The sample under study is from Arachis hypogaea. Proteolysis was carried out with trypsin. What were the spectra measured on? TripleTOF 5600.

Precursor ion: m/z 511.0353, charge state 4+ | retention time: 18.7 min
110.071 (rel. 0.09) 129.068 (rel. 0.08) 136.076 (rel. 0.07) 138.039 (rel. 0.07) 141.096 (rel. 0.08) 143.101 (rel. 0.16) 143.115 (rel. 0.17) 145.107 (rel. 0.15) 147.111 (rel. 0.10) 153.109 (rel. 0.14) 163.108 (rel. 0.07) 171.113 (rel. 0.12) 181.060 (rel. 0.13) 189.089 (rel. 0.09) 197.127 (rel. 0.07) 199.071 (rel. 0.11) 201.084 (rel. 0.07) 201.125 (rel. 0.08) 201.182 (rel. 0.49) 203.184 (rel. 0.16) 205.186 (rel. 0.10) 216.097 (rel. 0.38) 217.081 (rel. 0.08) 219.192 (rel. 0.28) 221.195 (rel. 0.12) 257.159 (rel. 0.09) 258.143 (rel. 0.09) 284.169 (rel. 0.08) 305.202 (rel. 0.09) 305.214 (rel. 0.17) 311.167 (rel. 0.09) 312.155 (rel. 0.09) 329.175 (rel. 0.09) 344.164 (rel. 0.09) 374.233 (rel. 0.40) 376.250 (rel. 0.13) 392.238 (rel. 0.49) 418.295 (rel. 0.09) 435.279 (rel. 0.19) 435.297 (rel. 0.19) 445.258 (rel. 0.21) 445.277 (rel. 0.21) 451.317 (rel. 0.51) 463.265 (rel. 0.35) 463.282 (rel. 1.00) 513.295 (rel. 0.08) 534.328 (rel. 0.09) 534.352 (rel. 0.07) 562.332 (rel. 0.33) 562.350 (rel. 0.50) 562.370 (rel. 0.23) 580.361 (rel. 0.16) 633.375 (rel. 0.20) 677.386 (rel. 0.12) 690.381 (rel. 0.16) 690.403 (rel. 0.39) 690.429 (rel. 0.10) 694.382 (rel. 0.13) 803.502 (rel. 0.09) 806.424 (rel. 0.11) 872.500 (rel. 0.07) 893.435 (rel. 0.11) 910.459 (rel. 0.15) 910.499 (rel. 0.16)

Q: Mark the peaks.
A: {"451.317": "y1 +K(+304.21)", "580.361": "y2 +E", "694.382": "y3 +N", "910.459": "y5 +SE", "392.238": "b1 +(+304.21)-S", "463.282": "b2 +A", "562.350": "b3 +V", "633.375": "b4 +A", "690.403": "b5 +G", "803.502": "b6 +L", "677.386": "y3-NH3", "806.424": "y4-NH3", "893.435": "y5-NH3", "445.277": "b2-H2O", "872.500": "b7-H2O", "435.279": "a2", "534.352": "a3", "258.143": "internal GLS", "311.167": "internal LSQ-H2O", "329.175": "internal LSQ", "305.214": "whole tag"}

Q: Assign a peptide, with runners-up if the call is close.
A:
1. (+304.21)-SAVAGLSQISENEK(+304.21) | very high

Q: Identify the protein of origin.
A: UTP--glucose-1-phosphate uridylyltransferase (Ahy_A03g011249, A0A445DQ58), residues 19 to 32 (other genes whose proteins hold it: 1).

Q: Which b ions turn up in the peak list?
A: b1, b2, b3, b4, b5 and b6.

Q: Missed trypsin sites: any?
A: It has none.

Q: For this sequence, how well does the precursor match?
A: The mass error is -9.4 ppm, as the calculated m/z is 511.0401.